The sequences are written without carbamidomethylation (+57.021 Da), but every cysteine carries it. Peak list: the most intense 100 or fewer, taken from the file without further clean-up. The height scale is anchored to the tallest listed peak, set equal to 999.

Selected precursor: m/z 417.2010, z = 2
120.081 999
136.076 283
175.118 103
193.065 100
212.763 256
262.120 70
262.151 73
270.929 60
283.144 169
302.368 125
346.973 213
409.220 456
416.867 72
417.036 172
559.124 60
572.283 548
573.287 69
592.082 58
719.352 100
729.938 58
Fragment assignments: 175.118 y1 +R, 262.151 y2 +S, 409.220 y3 +F, 572.283 y4 +Y, 719.352 y5 +F, 262.120 b3 +GGF, 120.081 Imm-F, 136.076 Imm-Y, 573.287 y4 iso1
Hits:
1) GGFYFSR (99%)
Modified residues: none; Elemental formula: C40H52N10O10; Monoisotopic mass: 832.3868 Da; Explained intensity: 67%; Cleavages seen: 5 of 6; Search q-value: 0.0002; Observed mass: 832.387 Da; Residues the ladder does not order: none

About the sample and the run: Organism of origin: Saccharomyces cerevisiae. The protein sample was treated with trypsin for digestion. The measurements were made on Orbitrap Exploris 480.